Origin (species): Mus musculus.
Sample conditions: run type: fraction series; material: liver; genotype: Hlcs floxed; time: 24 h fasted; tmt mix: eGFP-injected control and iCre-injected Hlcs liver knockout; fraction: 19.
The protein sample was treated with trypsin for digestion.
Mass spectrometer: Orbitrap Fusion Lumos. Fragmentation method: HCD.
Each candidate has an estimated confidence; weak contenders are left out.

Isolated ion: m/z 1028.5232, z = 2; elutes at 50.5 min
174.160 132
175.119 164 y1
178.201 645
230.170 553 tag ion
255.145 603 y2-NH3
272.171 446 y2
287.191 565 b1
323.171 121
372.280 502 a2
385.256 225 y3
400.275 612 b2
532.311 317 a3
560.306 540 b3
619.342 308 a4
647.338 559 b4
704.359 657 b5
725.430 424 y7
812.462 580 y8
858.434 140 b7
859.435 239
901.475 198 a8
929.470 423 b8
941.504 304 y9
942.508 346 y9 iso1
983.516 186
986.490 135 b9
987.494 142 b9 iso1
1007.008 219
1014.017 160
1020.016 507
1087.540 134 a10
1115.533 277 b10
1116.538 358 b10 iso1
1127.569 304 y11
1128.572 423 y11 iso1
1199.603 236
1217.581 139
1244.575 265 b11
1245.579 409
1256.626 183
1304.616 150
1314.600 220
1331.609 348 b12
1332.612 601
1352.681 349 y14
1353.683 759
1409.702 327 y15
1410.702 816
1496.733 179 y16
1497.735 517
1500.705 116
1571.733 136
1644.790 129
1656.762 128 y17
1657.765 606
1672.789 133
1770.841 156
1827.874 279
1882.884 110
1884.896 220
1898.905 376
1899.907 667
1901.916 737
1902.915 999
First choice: (tmt)-GLC(cam)SGPGAGEESPAATLPR (0.99)
Mods: a TMT 6/10/11-plex tag on the N-terminus and carbamidomethylation on C3
Chemical formula: C83[13C]4H143N24[15N]O30S
Backbone bonds with an ion: 14 of 18
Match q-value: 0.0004
Precursor neutral mass: 2055.032 Da
Order taken from the database: P6-G7, P13-T16